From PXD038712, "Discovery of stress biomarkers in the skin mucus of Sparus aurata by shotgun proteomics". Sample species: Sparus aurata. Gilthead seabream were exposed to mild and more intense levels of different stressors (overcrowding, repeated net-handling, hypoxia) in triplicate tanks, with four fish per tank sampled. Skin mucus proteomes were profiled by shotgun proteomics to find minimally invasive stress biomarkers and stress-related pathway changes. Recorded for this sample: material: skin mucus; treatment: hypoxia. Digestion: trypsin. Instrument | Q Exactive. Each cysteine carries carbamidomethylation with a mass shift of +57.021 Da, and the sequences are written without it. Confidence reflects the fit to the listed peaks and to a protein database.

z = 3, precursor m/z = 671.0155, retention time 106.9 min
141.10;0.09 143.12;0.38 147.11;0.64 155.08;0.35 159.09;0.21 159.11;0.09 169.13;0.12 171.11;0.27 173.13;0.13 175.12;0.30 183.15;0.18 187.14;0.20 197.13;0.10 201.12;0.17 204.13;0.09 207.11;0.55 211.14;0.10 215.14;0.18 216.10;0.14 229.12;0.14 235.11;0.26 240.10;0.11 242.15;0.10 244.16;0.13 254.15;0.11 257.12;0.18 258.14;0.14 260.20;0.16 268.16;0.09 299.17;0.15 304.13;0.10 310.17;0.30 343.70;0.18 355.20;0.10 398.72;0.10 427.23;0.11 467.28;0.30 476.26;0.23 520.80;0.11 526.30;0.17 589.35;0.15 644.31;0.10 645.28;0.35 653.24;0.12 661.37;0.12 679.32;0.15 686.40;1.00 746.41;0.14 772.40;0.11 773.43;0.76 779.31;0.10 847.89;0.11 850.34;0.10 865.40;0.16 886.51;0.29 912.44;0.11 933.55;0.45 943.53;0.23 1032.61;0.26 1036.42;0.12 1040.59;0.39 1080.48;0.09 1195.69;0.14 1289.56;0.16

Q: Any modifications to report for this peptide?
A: No reportable modification.

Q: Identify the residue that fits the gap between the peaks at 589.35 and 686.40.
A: The distance between the peaks is 97.05, which fits the residue mass of proline (P), 97.05.

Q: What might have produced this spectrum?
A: {"AVQQVEDSNPGLSPLAMVR": "confident"}

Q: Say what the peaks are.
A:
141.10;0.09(?) 143.12;0.38(a2) 147.11;0.64(?) 155.08;0.35(?) 159.09;0.21(?) 159.11;0.09(?) 169.13;0.12(?) 171.11;0.27(b2) 173.13;0.13(?) 175.12;0.30(y1) 183.15;0.18(?) 187.14;0.20(?) 197.13;0.10(?) 201.12;0.17(?) 204.13;0.09(?) 207.11;0.55(?) 211.14;0.10(?) 215.14;0.18(?) 216.10;0.14(?) 229.12;0.14(?) 235.11;0.26(?) 240.10;0.11(?) 242.15;0.10(?) 244.16;0.13(?) 254.15;0.11(?) 257.12;0.18(?) 258.14;0.14(int GLS) 260.20;0.16(?) 268.16;0.09(int PGL) 299.17;0.15(b3) 304.13;0.10(?) 310.17;0.30(?) 343.70;0.18(y6 2+) 355.20;0.10(int PGLS) 398.72;0.10(?) 427.23;0.11(b4) 467.28;0.30(?) 476.26;0.23(y4) 520.80;0.11(y10 2+) 526.30;0.17(b5) 589.35;0.15(y5) 644.31;0.10(?) 645.28;0.35(?) 653.24;0.12(?) 661.37;0.12(?) 679.32;0.15(?) 686.40;1.00(y6) 746.41;0.14(?) 772.40;0.11(?) 773.43;0.76(y7) 779.31;0.10(?) 847.89;0.11(?) 850.34;0.10(?) 865.40;0.16(?) 886.51;0.29(y8) 912.44;0.11(y17-NH3 2+) 933.55;0.45(?) 943.53;0.23(y9) 1032.61;0.26(?) 1036.42;0.12(?) 1040.59;0.39(y10) 1080.48;0.09(?) 1195.69;0.14(?) 1289.56;0.16(?)

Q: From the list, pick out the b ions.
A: b2, b3, b4 and b5.